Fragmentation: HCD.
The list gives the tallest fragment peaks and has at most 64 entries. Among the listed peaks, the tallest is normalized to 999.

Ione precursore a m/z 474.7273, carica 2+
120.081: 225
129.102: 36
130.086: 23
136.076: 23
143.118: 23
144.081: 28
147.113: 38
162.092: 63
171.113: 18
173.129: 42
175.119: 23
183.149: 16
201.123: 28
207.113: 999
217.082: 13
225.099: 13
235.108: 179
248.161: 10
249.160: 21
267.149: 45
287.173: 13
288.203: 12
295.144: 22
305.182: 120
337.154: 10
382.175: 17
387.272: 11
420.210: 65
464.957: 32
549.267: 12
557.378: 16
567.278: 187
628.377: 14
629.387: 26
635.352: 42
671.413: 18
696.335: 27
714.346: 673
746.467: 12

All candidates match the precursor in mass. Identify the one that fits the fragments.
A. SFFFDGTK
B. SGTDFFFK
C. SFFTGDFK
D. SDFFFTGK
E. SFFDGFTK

Choice A (SFFFDGTK). Series b and y, matched ions: 8 for A, 1 for B, 5 for C, 2 for D and 6 for E.

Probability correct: 99%
Ions assigned: 120.081 imm. F; 129.102 y1-H2O; 130.086 y1-NH3; 147.113 y1; 207.113 a2; 235.108 b2; 248.161 y2; 267.149 internal FF-CO; 287.173 y3-H2O; 295.144 internal FF; 305.182 y3; 382.175 b3; 420.210 y4; 549.267 y5-H2O; 567.278 y5; 696.335 y6-H2O; 714.346 y6